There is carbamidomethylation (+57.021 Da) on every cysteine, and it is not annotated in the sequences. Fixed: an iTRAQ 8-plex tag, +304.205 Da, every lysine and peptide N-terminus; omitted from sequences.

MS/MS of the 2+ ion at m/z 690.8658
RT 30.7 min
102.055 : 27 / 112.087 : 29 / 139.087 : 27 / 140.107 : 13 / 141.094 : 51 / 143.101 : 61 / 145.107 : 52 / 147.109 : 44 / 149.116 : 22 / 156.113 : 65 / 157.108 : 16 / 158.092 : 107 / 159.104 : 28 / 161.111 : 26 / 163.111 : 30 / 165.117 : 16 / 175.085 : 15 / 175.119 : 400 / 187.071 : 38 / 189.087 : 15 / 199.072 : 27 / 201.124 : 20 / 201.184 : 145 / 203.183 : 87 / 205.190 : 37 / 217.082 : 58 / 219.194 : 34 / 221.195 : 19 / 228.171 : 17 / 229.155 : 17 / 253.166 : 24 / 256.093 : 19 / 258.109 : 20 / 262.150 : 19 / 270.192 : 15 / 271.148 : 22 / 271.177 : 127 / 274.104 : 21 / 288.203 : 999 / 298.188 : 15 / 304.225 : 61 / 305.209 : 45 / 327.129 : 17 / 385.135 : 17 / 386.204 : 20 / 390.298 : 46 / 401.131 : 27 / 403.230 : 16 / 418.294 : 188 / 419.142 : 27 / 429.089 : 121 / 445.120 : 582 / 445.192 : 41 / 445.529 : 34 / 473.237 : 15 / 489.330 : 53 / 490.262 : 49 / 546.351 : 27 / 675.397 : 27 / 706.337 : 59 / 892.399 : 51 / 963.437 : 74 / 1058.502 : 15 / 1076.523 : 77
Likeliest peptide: LAGESESN(deam)LR [99%]
Calculated monoisotopic mass: 1379.7199 Da; Error: -2.1 ppm; Intensity explained: 59%; Neutral mass: 1379.717 Da; Residues whose order the peaks leave open: S5-E6
Peak assignments: 102.055: imm. E | 112.087: imm. R-NH3 | 157.108: y1-H2O | 158.092: y1-NH3 | 175.119: y1 | 187.071: internal GE | 189.087: internal ES-CO | 199.072: internal ES-H2O | 217.082: internal ES | 256.093: internal GES-H2O | 258.109: internal AGE | 270.192: y2-H2O | 271.177: y2-NH3 | 274.104: internal GES | 288.203: y2 | 305.209: cleaved tag | 386.204: y3-NH3 | 390.298: a1 | 403.230: y3 | 418.294: b1 | 419.142: internal SESN(deam) | 445.192: internal ESN(deam)L | 473.237: y4-NH3 | 489.330: b2 | 490.262: y4 | 546.351: b3 | 675.397: b4 | 706.337: y6 | 892.399: y8 | 963.437: y9

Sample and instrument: Sampled organism(s): Rattus rattus. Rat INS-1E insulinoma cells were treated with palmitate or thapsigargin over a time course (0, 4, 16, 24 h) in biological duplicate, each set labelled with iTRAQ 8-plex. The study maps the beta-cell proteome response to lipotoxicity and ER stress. Recorded for this sample: material: INS-1E insulinoma cells; strain: INS-1E. Peptides were generated by digestion with trypsin. The peptide ions were fragmented by HCD; the mass spectrometer was LTQ Orbitrap Velos.